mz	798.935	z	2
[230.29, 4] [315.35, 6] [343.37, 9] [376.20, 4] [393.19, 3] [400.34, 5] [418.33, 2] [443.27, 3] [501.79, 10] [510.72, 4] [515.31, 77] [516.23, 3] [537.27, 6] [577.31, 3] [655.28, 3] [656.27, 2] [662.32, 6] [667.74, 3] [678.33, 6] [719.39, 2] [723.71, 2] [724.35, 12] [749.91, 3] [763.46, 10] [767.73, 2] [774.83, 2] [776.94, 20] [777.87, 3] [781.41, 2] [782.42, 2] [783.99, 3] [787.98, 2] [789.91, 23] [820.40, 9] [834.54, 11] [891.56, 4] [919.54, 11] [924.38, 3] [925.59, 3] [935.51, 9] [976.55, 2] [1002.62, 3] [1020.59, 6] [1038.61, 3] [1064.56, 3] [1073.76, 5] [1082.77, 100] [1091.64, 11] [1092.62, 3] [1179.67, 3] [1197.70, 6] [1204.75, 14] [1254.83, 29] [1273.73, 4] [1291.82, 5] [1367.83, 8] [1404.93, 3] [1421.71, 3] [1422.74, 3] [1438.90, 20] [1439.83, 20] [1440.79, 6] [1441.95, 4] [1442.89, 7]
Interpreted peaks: 315.35 is a1, 343.37 is b1, 376.20 is y3-NH3, 393.19 is y3, 400.34 is b2, 515.31 is b3, 516.23 is b3 13C, 577.31 is y5, 662.32 is b4, 678.33 is y6, 763.46 is b5, 789.91 is parent-H2O^2+, 820.40 is b6, 834.54 is y8, 891.56 is a7, 919.54 is b7, 935.51 is y9, 1002.62 is b8-H2O, 1020.59 is b8, 1064.56 is y10-H2O, 1073.76 is b9-H2O, 1082.77 is y10, 1091.64 is b9, 1092.62 is b9 13C, 1179.67 is y11-H2O, 1197.70 is y11, 1204.75 is b10, 1254.83 is y12, 1273.73 is b11-H2O, 1291.82 is b11, 1404.93 is b12-H2O
Sequence: [+229.1629]-LGDFTGVTAISMR (confidence 99%)
Cleavages seen: 11 of 12
Protein's organism: Paratrimastix pyriformis
Precursor neutral mass: 1595.855 Da
Order not shown by the fragments: M12-R13

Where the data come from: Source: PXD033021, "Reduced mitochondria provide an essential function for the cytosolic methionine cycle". Derived from Paratrimastix pyriformis. Recorded for this sample: material: cells; tmt channels: differential centrifugation subcellular fractions (LOPIT). Protein digestion was performed with trypsin. Spectra from Orbitrap Fusion, fragmentation method CID. Fragment tolerance: 0.5 m/z.